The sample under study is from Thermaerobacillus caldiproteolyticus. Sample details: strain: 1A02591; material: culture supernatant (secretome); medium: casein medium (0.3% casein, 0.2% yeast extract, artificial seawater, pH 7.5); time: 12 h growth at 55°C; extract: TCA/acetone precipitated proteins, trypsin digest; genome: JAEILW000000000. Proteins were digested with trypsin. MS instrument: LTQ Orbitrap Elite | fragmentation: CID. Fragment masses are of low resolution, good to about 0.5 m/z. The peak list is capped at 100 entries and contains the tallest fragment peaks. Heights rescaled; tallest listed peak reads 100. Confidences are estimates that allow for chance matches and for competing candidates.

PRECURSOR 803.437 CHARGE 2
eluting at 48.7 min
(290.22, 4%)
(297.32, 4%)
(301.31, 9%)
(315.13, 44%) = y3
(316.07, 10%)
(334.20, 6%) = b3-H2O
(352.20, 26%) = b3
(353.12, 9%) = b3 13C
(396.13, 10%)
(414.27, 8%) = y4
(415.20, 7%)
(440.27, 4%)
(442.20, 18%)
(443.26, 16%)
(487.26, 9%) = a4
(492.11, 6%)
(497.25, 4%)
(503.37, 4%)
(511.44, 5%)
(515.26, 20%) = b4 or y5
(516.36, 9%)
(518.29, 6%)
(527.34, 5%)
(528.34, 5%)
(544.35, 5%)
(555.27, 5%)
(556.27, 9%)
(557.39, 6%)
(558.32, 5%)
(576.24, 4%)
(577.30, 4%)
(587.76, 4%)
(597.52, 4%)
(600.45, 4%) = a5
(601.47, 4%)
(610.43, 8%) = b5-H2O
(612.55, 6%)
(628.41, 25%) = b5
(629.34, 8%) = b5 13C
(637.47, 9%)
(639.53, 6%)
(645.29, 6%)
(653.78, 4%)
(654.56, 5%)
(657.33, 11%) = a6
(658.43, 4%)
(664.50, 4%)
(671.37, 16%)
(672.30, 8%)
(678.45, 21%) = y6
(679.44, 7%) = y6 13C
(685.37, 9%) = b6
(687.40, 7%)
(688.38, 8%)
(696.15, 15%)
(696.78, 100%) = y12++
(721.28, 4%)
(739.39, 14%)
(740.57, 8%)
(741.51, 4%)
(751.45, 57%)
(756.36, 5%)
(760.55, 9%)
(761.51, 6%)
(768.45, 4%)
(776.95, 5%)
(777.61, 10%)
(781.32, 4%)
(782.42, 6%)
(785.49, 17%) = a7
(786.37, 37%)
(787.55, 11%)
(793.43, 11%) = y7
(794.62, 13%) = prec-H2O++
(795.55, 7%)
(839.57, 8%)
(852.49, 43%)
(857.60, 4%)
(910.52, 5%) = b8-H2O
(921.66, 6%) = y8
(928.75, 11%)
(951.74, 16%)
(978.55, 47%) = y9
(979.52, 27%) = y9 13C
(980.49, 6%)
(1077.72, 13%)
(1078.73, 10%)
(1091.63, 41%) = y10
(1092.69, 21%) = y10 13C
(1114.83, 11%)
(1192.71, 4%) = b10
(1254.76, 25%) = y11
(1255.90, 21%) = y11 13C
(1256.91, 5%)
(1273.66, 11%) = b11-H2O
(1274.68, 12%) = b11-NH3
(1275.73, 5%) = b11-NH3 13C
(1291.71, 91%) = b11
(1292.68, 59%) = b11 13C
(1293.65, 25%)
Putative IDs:
1. TIHYLGKDYTVPAK: 0.99
Modifications: none
Elemental formula: C75H116N18O21
From protein: Iron complex transport system substrate-binding protein (HNR31_001418, A0A7V9Z5X2)
Location: 55-68
Neutral mass: 1604.859 Da
Order not fixed by the main ion series: T1-I2, Y9-T10, P12-K14